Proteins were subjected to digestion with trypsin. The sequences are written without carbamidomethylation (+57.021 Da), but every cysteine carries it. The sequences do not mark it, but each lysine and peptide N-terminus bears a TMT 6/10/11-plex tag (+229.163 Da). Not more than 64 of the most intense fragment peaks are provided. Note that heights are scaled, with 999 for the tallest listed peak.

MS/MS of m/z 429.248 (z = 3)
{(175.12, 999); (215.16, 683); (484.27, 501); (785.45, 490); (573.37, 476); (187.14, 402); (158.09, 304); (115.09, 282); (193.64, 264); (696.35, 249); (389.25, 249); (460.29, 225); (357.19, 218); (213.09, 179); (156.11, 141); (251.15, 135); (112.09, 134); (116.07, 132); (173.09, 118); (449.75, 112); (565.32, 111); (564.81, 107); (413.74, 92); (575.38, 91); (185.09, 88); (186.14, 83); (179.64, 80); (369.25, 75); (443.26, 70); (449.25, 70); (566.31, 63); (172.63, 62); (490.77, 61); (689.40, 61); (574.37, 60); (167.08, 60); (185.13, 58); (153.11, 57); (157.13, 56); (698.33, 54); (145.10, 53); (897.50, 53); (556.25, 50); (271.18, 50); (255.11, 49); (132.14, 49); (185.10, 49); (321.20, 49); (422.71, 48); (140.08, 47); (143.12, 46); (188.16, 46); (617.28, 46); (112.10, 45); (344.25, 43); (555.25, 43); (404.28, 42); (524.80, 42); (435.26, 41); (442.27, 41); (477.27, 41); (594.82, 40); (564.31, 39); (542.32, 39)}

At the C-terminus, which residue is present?
Arginine, written R.

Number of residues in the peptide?
Peptide length = 9 residues.

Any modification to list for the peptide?
No modifications to list.

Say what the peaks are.
- y1 +R, 175.12
- y3 +TL, 389.25
- y4 +A, 460.29
- y5 +L, 573.37
- y7 +PD, 785.45
- b1(2+) +R, 193.64
- b2(2+) +D, 251.15
- b4(2+) +PD, 357.19
- b5(2+) +L, 413.74
- b6 +A, 897.50
- b6(2+), 449.25
- y1-17, 158.09
- y2-17, 271.18
- y4-18, 442.27
- y4-17, 443.26
- b2-17, 484.27
- b4-17, 696.35
- b7-18(2+), 490.77
- internal-LA-28, 157.13
- internal-LA, 185.13
- imm(R-17), 112.09

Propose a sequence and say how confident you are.
* RDPDLATLR (confidence 90%)

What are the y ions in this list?
y1, y3, y4, y5 and y7.